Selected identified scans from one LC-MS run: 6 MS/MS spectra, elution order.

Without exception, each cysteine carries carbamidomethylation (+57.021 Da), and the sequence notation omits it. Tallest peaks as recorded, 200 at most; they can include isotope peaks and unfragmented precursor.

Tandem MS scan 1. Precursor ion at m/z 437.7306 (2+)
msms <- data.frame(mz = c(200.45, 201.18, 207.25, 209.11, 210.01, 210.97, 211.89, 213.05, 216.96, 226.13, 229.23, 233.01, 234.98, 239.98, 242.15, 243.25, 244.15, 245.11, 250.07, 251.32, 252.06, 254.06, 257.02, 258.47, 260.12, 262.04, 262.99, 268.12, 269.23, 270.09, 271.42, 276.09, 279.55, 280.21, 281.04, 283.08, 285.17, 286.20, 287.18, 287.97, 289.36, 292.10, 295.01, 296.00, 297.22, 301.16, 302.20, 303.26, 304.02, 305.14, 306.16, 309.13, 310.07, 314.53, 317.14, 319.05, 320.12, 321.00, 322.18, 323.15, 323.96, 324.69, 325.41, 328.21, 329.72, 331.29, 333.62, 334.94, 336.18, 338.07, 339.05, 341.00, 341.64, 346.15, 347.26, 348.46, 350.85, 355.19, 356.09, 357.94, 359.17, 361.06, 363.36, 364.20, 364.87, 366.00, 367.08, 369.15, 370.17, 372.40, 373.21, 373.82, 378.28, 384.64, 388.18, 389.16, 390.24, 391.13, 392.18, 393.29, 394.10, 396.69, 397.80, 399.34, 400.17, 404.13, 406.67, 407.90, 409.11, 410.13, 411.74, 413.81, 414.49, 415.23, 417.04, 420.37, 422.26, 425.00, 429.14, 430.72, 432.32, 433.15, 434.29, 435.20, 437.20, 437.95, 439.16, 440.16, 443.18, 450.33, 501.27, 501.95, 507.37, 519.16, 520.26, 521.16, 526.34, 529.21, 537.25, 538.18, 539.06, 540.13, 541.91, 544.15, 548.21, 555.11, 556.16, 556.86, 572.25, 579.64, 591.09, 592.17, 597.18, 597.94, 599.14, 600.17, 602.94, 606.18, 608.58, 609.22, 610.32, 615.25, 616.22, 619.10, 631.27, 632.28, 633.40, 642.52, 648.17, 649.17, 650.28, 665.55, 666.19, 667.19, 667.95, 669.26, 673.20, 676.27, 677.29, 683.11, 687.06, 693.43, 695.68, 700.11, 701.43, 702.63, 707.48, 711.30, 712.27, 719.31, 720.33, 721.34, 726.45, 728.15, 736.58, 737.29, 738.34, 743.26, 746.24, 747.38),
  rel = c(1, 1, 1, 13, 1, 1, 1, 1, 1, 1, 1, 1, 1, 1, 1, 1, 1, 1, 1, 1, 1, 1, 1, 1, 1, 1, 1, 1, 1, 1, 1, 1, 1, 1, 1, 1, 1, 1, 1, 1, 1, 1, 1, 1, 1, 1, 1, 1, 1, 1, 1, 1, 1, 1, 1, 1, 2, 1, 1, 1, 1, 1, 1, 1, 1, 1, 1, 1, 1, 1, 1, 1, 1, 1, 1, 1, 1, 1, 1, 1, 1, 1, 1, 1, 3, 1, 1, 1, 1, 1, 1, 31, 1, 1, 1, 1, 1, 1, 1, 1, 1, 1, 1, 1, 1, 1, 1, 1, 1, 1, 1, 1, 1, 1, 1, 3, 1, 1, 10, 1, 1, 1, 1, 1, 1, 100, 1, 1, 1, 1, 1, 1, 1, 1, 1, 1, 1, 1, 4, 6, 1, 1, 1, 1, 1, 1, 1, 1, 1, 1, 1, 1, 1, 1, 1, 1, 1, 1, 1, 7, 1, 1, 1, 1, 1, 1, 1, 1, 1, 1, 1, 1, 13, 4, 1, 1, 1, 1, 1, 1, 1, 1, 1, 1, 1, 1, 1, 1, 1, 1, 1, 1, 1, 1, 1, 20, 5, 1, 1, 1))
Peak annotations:
m/z 209.11: b2
m/z 286.20: y2-NH3
m/z 320.12: b3-H2O
m/z 338.07: b3
m/z 364.87: b6^2+
m/z 429.14: prec-H2O^2+
m/z 450.33: y3
m/z 520.26: y4-NH3
m/z 521.16: y4-NH3 isotope
m/z 537.25: y4
m/z 572.25: b5
m/z 649.17: y5-NH3
m/z 650.28: y5-NH3 isotope
m/z 666.19: y5
m/z 667.19: y5 isotope
m/z 719.31: y6-H2O
m/z 737.29: y6
m/z 738.34: y6 isotope
Candidate: HAESFRK (firm)
Molecular formula: C38H59N13O11; Intensity explained: 30%; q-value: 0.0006; Source protein: Acetyl-coenzyme A synthetase (acsA, P39062); Measured neutral mass: 873.447 Da

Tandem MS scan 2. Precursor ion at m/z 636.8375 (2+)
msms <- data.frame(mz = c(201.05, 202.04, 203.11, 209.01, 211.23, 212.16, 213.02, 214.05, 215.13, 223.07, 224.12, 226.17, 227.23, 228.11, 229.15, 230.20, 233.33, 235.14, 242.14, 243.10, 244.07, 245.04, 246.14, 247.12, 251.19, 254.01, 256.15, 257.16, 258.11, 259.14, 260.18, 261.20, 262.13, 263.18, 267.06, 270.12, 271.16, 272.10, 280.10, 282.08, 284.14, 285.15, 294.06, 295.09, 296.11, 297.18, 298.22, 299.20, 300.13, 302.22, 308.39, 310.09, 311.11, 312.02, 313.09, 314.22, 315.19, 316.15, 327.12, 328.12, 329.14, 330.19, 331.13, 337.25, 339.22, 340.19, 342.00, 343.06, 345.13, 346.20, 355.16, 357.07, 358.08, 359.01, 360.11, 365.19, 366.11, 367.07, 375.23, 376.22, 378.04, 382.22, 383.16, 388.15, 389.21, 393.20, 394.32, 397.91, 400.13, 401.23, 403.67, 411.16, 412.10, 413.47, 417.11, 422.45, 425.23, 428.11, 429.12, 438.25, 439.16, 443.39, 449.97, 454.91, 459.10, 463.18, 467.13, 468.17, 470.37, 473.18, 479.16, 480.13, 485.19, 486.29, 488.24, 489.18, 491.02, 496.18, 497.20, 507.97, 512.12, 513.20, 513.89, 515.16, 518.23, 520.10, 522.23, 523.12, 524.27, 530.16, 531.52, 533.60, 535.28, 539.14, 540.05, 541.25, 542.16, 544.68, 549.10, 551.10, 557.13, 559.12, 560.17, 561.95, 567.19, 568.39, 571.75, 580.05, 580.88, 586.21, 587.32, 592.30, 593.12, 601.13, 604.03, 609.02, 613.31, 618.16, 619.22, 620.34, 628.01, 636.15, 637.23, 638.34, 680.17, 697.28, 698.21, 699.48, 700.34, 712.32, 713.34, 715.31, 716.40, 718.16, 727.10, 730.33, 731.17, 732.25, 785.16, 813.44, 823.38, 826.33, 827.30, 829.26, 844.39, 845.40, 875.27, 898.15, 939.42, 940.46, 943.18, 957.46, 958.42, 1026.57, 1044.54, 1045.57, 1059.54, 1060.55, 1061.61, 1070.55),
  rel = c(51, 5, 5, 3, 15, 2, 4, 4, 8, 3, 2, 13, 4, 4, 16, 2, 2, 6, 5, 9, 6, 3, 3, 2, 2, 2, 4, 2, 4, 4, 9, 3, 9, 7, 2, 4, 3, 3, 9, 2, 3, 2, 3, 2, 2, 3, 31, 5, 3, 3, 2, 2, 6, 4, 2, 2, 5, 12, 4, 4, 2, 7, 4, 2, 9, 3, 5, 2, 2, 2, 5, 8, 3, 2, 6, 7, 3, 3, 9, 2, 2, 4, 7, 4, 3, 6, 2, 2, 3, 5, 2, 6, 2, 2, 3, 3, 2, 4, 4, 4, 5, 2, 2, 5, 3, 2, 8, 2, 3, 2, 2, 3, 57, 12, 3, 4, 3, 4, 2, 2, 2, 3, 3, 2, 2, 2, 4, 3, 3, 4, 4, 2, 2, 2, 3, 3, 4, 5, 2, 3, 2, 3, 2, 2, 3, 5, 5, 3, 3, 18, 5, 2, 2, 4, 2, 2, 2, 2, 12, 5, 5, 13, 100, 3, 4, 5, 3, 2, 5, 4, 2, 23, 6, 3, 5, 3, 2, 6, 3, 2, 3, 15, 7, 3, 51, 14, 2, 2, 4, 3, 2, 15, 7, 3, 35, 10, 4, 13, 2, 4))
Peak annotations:
m/z 201.05: a2
m/z 229.15: b2
m/z 242.14: y2-H2O
m/z 243.10: y2-NH3
m/z 260.18: y2
m/z 298.22: b3-H2O
m/z 316.15: b3
m/z 388.15: y4
m/z 401.23: a4
m/z 411.16: b4-H2O
m/z 485.19: y5
m/z 486.29: y5 isotope
m/z 586.21: y6
m/z 587.32: y6 isotope
m/z 628.01: prec-H2O^2+
m/z 715.31: y7
m/z 716.40: y7 isotope
m/z 844.39: y8
m/z 845.40: y8 isotope
m/z 939.42: y9-H2O
m/z 957.46: y9
m/z 958.42: y9 isotope
m/z 1044.54: y10
m/z 1045.57: y10 isotope
Candidate: EVSLEETPGALK (firm)
Molecular formula: C55H93N13O21; Intensity explained: 35%; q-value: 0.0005; Source protein: Putative quinone oxidoreductase YhfP (yhfP, O07615); Measured neutral mass: 1271.660 Da

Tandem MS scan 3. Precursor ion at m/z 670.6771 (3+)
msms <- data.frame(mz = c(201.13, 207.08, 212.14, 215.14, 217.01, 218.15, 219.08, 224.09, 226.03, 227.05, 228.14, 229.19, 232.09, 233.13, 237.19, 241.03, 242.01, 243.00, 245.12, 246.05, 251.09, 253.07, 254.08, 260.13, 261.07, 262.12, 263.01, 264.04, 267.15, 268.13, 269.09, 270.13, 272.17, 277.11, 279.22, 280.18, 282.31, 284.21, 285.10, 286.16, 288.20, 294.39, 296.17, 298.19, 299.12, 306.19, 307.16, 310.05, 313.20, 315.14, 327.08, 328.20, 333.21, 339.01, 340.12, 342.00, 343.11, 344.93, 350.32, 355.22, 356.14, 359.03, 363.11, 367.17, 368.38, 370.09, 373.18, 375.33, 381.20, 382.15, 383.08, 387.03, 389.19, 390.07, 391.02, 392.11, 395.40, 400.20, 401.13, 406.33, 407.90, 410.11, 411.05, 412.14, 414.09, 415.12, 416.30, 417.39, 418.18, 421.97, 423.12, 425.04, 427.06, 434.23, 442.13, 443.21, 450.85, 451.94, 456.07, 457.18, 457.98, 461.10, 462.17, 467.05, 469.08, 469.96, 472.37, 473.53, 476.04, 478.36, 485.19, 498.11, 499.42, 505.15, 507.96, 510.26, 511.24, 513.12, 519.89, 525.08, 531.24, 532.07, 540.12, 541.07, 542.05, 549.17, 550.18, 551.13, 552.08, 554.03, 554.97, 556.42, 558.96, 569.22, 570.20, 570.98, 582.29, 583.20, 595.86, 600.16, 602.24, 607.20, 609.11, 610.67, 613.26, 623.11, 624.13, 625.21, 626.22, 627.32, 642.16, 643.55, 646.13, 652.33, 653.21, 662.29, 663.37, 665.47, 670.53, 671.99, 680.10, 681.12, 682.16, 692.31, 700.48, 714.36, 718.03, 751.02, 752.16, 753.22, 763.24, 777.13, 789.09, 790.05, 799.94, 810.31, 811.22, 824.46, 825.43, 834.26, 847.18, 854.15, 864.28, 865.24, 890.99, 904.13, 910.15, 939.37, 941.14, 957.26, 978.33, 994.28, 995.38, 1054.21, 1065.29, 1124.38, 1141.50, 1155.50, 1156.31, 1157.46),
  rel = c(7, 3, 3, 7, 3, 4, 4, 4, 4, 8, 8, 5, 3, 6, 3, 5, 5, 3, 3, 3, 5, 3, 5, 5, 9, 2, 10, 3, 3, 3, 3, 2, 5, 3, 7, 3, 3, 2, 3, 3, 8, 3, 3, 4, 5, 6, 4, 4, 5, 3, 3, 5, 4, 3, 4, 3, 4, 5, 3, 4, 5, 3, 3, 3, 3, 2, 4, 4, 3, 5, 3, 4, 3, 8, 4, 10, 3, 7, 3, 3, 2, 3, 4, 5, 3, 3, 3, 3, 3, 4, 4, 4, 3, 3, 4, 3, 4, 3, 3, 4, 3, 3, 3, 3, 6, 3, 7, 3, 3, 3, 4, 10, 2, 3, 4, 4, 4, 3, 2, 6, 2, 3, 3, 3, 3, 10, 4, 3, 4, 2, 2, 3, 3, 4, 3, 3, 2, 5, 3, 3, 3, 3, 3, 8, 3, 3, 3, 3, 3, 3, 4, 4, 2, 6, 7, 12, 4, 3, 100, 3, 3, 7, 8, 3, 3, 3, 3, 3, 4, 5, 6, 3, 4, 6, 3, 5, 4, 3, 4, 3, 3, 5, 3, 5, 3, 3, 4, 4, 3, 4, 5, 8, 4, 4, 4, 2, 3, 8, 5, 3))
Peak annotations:
m/z 232.09: y2
m/z 363.11: y3
m/z 485.19: b4
m/z 549.17: y5
m/z 550.18: y5 isotope
m/z 582.29: b5
m/z 662.29: y6
m/z 665.47: y12^2+
m/z 763.24: y7
m/z 824.46: b15^2+
m/z 834.26: y8
m/z 994.28: y9
m/z 995.38: y9 isotope
m/z 1065.29: y10
Candidate: KKDIPVTYACATLGEMGR (firm)
Molecular formula: C86H144N24O27S2; Intensity explained: 8%; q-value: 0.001; Source protein: Probable N-acetyl-alpha-D-glucosaminyl L-malate deacetylase 2 (bshB2, O31857); Measured neutral mass: 2009.009 Da

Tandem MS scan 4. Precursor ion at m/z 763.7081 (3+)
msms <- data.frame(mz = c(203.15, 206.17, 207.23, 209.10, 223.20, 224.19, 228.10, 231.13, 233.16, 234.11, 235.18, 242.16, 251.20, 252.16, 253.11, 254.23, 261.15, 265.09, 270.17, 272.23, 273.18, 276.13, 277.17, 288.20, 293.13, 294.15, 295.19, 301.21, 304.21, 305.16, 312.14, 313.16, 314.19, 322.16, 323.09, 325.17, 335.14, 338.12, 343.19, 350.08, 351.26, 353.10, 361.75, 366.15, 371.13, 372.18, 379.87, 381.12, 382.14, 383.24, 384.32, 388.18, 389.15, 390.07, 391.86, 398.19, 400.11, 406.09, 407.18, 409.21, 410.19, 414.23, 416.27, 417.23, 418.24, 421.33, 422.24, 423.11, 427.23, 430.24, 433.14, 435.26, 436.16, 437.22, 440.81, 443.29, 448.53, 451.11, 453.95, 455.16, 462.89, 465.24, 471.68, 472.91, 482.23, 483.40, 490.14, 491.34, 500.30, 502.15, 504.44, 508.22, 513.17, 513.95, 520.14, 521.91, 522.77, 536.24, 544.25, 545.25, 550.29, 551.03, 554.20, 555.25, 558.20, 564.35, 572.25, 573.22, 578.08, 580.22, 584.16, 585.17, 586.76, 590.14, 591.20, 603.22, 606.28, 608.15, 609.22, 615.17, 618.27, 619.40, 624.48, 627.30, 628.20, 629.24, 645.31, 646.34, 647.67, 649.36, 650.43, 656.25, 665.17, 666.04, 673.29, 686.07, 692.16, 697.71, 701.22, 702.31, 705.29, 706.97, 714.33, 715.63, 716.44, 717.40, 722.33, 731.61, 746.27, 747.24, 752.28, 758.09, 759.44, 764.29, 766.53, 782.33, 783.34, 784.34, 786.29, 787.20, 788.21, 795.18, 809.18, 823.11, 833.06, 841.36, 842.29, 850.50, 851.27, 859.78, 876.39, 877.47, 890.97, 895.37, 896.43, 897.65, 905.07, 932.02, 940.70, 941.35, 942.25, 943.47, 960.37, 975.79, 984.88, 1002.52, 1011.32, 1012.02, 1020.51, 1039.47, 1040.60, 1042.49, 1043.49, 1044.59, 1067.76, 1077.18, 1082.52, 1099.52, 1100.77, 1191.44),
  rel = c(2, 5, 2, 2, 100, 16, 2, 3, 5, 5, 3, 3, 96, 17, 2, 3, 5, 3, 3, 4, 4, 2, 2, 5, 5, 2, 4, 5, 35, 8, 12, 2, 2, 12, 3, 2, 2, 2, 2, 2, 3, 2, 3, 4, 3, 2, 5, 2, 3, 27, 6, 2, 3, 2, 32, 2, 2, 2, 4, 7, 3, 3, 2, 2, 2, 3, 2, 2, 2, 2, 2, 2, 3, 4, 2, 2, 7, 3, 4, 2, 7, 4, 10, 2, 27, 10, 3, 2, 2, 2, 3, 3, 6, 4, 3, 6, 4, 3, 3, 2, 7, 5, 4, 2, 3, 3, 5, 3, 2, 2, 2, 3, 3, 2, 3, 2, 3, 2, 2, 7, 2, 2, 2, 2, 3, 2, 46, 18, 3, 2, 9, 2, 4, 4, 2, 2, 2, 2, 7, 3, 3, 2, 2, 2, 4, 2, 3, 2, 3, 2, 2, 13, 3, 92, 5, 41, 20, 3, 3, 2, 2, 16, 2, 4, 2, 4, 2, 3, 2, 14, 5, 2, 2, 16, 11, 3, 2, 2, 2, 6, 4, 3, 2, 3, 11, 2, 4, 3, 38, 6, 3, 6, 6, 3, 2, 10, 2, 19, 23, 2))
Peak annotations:
m/z 223.20: a2
m/z 251.20: b2
m/z 304.21: b3-H2O
m/z 312.14: y2
m/z 322.16: b3
m/z 383.24: y3
m/z 384.32: y3 isotope
m/z 391.86: y6^2+
m/z 409.21: b4
m/z 471.68: b9-H2O^2+ or y12-H2O^3+
m/z 482.23: y4
m/z 483.40: y4 isotope
m/z 572.25: b5
m/z 645.31: y5
m/z 646.34: y5 isotope
m/z 701.22: b6
m/z 702.31: b6 isotope
m/z 782.33: y6
m/z 783.34: y6 isotope
m/z 795.18: y14^2+
m/z 859.78: y15^2+
m/z 895.37: y7
m/z 896.43: y7 isotope
m/z 960.37: b9
m/z 984.88: y17^2+
m/z 1042.49: y8
m/z 1099.52: y9
Candidate: HLASYEGTTTEGFLHYVAHR (firm)
Molecular formula: C103H149N29O31; Intensity explained: 46%; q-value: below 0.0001; Source protein: Uric acid degradation bifunctional protein PucL (pucL, O32141); Measured neutral mass: 2288.102 Da

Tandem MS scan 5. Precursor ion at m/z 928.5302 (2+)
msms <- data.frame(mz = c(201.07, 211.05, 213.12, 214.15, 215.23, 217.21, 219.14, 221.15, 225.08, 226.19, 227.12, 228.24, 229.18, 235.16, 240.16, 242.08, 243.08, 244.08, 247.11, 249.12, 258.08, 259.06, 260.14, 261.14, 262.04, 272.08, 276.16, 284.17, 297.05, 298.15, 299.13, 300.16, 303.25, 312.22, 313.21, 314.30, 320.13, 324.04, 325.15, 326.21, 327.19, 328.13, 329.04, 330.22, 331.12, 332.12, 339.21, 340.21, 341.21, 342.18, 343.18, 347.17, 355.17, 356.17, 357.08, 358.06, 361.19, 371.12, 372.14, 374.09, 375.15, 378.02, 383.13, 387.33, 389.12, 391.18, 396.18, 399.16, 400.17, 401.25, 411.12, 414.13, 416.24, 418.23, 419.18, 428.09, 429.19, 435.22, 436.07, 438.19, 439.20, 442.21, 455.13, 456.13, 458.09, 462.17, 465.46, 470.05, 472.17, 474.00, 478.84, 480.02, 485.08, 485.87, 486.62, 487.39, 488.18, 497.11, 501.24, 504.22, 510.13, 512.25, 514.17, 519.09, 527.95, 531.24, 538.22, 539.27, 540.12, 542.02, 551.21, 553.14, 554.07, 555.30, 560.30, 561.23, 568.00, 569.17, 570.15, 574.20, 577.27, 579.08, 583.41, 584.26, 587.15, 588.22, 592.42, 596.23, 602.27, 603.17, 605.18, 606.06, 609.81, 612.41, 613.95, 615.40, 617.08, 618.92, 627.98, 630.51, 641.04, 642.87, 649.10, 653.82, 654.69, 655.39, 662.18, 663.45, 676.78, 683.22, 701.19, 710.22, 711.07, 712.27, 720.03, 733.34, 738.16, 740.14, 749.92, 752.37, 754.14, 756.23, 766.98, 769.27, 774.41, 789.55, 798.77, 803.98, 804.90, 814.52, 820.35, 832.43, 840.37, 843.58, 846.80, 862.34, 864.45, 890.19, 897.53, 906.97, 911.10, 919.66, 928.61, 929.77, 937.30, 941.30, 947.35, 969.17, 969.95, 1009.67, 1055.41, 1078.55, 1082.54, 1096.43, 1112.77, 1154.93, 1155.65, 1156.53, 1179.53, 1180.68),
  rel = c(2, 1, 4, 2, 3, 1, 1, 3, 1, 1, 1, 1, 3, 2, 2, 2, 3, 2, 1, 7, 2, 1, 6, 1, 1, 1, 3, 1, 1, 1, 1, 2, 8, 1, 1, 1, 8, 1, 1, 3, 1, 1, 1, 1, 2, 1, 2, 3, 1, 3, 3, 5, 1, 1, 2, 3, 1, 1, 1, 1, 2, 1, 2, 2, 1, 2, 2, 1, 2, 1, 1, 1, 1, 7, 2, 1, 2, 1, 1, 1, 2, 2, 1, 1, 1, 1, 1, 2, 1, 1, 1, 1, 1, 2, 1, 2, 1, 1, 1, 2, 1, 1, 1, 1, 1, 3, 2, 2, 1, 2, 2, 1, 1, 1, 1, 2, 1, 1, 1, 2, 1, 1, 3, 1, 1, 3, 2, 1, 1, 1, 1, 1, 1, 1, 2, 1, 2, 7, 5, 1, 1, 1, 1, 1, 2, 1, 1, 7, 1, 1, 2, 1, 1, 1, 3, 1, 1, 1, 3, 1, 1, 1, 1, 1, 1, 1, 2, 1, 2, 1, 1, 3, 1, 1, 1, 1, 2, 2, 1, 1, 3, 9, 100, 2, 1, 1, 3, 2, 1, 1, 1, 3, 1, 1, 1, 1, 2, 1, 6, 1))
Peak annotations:
m/z 215.23: a2
m/z 225.08: b2-H2O
m/z 243.08: b2
m/z 260.14: y2
m/z 347.17: y3
m/z 358.06: b3
m/z 418.23: y4
m/z 419.18: y4 isotope
m/z 429.19: a4
m/z 439.20: b4-H2O
m/z 531.24: y5
m/z 538.22: b5-H2O
m/z 602.27: y6
m/z 627.98: b11^2+
m/z 663.45: b12^2+
m/z 720.03: b13^2+
m/z 749.92: y14^2+
m/z 774.41: y8
m/z 919.66: prec-H2O^2+
m/z 1082.54: b9
Candidate: ELDVVREQLTAAIASLK (firm)
Molecular formula: C81H142N22O27; Intensity explained: 15%; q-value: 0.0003; Source protein: Uncharacterized protein YuaE (yuaE, O32078); Measured neutral mass: 1855.046 Da

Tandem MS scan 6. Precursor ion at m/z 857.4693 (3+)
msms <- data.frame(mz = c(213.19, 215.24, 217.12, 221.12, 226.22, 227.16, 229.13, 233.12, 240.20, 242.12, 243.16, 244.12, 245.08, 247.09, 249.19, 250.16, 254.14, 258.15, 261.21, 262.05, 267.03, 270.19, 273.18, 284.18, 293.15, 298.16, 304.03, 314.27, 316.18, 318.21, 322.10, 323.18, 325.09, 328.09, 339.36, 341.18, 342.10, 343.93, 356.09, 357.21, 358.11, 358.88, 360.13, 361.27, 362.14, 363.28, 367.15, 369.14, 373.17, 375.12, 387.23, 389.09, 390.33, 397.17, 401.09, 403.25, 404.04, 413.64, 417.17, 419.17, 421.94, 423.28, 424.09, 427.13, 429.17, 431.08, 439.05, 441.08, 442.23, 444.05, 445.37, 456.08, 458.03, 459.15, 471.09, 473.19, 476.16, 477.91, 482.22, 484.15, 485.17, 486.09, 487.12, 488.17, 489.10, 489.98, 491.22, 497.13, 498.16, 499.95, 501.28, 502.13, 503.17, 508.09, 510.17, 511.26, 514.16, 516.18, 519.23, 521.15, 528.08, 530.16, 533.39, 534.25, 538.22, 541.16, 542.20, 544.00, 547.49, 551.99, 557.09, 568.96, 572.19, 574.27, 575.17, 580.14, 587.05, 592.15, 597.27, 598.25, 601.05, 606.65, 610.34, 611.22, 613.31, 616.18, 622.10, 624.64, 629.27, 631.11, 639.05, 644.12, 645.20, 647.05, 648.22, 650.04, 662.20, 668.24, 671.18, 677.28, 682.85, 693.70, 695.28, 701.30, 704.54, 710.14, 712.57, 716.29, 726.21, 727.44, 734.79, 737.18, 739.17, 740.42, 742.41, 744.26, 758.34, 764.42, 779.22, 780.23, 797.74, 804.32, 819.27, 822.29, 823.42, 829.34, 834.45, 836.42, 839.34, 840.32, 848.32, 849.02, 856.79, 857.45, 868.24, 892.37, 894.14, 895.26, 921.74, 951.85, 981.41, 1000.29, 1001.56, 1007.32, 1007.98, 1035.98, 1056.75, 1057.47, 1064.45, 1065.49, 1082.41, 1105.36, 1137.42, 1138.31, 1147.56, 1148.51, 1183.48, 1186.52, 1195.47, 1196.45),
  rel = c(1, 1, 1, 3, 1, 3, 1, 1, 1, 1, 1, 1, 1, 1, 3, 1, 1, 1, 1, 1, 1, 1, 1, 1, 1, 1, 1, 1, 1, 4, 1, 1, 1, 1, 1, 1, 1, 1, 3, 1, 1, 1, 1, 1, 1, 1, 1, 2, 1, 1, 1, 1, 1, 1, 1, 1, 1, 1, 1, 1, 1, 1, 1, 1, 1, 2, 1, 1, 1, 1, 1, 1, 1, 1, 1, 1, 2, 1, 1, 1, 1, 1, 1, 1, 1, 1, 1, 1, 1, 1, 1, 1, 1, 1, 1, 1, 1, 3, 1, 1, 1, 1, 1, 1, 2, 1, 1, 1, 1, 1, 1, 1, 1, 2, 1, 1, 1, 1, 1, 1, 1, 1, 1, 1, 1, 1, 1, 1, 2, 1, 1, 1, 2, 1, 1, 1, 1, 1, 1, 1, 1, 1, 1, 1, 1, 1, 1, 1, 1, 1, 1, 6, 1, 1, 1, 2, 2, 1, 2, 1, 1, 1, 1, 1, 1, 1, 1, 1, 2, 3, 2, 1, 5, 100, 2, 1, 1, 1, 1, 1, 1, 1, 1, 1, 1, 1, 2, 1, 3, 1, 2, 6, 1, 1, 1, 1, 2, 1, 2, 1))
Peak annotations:
m/z 221.12: a2
m/z 249.19: b2
m/z 356.09: y3-H2O
m/z 362.14: b3
m/z 439.05: y12^3+
m/z 445.37: y4
m/z 459.15: b4
m/z 538.22: b5-H2O
m/z 574.27: y5
m/z 575.17: y5 isotope
m/z 645.20: y6
m/z 737.18: y20^3+
m/z 758.34: y7
m/z 894.14: y16^2+
m/z 1056.75: y19^2+
m/z 1105.36: y20^2+
m/z 1186.52: y11
Candidate: TFLPPLDDPFLKADELIAEAAKR (good)
Molecular formula: C119H188N28O35; Intensity explained: 12%; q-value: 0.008; Source protein: 2',3'-cyclic-nucleotide 2'-phosphodiesterase (ymdB, O31775); Measured neutral mass: 2569.386 Da

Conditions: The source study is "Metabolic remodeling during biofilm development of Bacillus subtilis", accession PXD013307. The analysed material came from Bacillus subtilis subsp. subtilis NCIB 3610 = ATCC 6051 = DSM 10. Sample conditions: strain: NCIB 3610; material: pellicle biofilm cells; time: 32 h. Digest: trypsin. Fragmentation was carried out by HCD. Fragment tolerance: 0.5 m/z.